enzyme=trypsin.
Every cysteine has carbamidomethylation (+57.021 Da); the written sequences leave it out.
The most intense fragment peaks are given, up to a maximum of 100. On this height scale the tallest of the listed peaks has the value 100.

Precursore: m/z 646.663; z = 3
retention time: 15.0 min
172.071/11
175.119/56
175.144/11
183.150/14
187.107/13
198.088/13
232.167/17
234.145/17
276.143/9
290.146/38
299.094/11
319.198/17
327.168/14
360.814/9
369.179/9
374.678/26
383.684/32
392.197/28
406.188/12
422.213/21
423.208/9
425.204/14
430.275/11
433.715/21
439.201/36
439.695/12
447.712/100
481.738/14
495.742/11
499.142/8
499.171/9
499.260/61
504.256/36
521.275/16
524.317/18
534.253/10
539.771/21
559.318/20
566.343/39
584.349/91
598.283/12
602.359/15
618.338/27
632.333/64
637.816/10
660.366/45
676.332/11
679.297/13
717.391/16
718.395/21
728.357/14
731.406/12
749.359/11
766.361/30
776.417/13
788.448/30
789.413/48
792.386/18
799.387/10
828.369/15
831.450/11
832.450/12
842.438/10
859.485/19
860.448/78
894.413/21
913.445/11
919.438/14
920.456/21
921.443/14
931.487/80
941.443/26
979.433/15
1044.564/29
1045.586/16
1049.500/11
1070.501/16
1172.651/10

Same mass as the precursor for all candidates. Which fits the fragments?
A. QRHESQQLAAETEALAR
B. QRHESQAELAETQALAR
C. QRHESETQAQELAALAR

Chosen: A (QRHESQQLAAETEALAR).

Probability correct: 99%
Explained peaks: 175.119 y1+ | 276.143 b4++ | 374.678 b6-H2O++ | 383.684 b6++ | 422.213 y8-NH3++ | 423.208 int(RHE) | 430.275 y4+ | 439.201 b7-NH3++ | 447.712 b7++ | 495.742 b8-NH3++ | 504.256 b8++ | 539.771 b9++ | 559.318 y5+ | 660.366 y6+ | 766.361 b6+ | 789.413 y7+ | 842.438 y8-H2O+ | 860.448 y8+ | 894.413 b7+ | 931.487 y9+ | 1044.564 y10+